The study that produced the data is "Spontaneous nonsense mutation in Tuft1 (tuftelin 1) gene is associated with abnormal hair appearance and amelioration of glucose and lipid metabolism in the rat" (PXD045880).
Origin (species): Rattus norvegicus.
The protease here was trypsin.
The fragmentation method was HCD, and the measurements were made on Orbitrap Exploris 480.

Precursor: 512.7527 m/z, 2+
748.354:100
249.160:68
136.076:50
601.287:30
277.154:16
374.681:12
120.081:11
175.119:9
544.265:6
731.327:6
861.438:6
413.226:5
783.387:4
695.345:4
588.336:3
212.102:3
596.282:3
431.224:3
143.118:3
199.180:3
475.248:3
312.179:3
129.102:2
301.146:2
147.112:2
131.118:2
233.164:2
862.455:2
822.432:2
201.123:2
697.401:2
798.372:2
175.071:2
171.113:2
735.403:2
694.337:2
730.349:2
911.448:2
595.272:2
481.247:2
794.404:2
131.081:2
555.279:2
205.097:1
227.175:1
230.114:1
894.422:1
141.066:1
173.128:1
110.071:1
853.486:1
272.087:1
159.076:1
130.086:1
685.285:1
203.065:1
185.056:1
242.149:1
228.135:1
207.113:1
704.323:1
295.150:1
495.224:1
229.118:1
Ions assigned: y6 748.354, a2 249.160, imm(Y) 136.076, y5 601.287, b2 277.154, y6^2+ 374.681, imm(F) 120.081, y1 175.119, y4 544.265, y6-NH3 731.327, y7 861.438, y3 413.226, y7^2+ 431.224, y2 312.179, y5^2+ 301.146, y6-H2O 730.349, b4 481.247, FG internal 205.097, imm(H) 110.071, y2-NH3 295.150
Best match: YIFGMTHR
Reliability: 0.90
Precursor error: -5.0 ppm
Share of listed intensity explained: 80%